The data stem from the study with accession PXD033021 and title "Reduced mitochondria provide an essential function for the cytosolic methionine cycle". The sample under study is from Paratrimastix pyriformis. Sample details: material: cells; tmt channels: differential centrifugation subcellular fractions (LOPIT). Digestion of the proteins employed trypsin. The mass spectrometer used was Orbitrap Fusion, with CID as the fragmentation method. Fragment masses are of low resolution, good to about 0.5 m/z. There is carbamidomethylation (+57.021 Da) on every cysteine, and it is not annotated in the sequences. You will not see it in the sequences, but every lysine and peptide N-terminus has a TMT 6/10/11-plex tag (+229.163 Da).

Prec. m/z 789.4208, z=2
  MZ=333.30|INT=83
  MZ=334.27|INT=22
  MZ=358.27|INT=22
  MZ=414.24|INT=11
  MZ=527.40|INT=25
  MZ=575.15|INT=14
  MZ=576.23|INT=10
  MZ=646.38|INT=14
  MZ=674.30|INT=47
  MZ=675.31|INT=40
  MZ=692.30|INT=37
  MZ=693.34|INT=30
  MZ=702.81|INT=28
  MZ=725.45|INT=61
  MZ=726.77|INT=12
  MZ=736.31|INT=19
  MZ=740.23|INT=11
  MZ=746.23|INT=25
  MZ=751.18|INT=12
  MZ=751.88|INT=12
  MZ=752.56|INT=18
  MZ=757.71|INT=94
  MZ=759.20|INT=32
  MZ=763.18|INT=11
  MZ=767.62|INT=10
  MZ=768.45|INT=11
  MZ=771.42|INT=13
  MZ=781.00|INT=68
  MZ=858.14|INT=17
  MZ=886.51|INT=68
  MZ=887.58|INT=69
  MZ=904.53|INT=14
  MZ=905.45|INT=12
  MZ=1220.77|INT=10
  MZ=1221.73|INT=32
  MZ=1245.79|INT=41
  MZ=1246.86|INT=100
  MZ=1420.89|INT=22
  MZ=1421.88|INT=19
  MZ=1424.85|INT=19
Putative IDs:
#1 QGCVIVPFDGTR [0.65]
Observed mass: 1576.827 Da
Assigned peaks: {"y3": 333.30, "y6": 692.30, "y8": 904.53, "y11": 1220.77, "b1": 358.27, "b3": 575.15, "b4": 674.30, "b6": 886.51, "b9": 1245.79, "a4": 646.38}